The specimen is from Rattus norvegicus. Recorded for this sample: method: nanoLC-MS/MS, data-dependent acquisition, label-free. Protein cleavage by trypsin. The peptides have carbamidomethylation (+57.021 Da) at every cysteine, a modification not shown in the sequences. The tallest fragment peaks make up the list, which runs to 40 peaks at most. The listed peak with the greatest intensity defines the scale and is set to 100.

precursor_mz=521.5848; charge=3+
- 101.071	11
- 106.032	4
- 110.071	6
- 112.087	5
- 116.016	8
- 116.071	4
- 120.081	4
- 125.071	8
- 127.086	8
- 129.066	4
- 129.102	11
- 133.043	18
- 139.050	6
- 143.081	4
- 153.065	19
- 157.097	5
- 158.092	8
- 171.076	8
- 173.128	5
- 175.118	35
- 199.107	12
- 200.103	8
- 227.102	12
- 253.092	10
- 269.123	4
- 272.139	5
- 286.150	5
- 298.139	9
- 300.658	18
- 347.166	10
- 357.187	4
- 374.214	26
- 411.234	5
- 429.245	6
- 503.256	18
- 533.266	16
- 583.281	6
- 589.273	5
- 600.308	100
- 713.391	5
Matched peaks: 175.118 = y1 +R, 374.214 = y3 +AQ, 503.256 = y4 +E, 600.308 = y5 +P, 300.658 = y5^2, 713.391 = y6 +L, 143.081 = b1 +(+43.01)-V, 200.103 = b2 +G, 429.245 = b4 +TK, 589.273 = b5 +C, 158.092 = y1-17, 286.150 = y2-17, 357.187 = y3-17, 583.281 = y5-17, 411.234 = b4-18, 199.107 = int PE-28, 227.102 = int PE, 298.139 = int PEA, 101.071 = Q immonium, 112.087 = R-17 immonium, 133.043 = C(cam) immonium
Call: (+43.01)-VGTKCCTLPEAQR
ID confidence: 75%
Runners-up: VGTK(+43.01)CCTLPEAQR [15%]
From protein: Albumin (Alb, P02770); Residues: 457-469; Neutral mass: 1561.733 Da